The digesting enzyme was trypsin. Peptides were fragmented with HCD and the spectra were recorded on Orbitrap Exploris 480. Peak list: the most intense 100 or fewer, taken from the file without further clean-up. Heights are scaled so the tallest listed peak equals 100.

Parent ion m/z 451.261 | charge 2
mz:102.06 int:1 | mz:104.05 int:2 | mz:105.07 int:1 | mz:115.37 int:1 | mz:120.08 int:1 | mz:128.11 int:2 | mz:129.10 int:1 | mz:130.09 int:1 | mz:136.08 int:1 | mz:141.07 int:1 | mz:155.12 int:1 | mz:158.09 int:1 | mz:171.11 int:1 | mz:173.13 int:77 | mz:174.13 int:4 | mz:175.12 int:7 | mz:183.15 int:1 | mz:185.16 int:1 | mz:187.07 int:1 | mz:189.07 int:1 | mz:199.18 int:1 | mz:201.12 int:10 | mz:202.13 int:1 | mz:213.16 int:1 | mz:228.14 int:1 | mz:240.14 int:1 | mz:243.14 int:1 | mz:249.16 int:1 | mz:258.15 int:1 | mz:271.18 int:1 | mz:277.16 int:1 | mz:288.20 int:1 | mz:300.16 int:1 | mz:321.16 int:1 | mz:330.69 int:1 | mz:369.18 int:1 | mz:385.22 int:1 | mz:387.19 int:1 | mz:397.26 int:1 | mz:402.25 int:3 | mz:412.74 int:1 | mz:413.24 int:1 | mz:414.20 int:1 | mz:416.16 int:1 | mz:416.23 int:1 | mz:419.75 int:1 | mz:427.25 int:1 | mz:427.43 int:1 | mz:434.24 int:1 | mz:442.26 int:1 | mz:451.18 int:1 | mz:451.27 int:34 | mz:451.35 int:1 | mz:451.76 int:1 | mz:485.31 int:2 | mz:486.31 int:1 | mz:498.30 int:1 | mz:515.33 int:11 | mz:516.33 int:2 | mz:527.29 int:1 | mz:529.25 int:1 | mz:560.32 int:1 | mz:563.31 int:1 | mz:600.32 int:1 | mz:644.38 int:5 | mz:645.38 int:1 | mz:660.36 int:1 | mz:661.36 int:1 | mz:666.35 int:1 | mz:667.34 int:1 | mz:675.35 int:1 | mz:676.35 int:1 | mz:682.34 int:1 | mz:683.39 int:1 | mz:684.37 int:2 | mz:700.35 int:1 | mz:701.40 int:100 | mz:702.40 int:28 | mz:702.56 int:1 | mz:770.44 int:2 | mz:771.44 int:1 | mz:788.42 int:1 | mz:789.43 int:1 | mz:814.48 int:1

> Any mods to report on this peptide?
None to report.

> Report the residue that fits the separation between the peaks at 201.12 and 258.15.
Gap of 57.03 observed, consistent with residue mass 57.02 for glycine (G).

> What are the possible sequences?
SIGELNLR [0.99]

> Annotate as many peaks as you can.
701.40: y6
173.13: a2
702.40: y6 M+1
515.33: y4
201.12: b2
175.12: y1
644.38: y5
174.13: a2 M+1
402.25: y3
516.33: y4 M+1
684.37: y6-NH3
258.15: b3
683.39: y6-H2O
385.22: y3-NH3
187.07: int(GE)
271.18: y2-NH3
645.38: y5 M+1
300.16: int(IGE)
442.26: prec-H2O^2+
228.14: int(LN)
369.18: b4-H2O
814.48: y7
288.20: y2
498.30: y4-NH3
414.20: int(GELN)
240.14: b3-H2O
202.13: b2 M+1
158.09: y1-NH3
171.11: int(IG)
387.19: b4
243.14: int(EL)
102.06: immonium E

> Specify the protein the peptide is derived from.
Potassium/proton antiporter regulatory subunit, CPA2 family (TC 2.A.37.5.2) (SAMN02745219_00399, A0A1M6BIJ7, Desulfofundulus thermosubterraneus), residues 103 to 110.

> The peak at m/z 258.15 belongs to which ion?
Ion: b3. m/z: 258.15. Corresponds to the first 3 residues (SIG), charge 1+.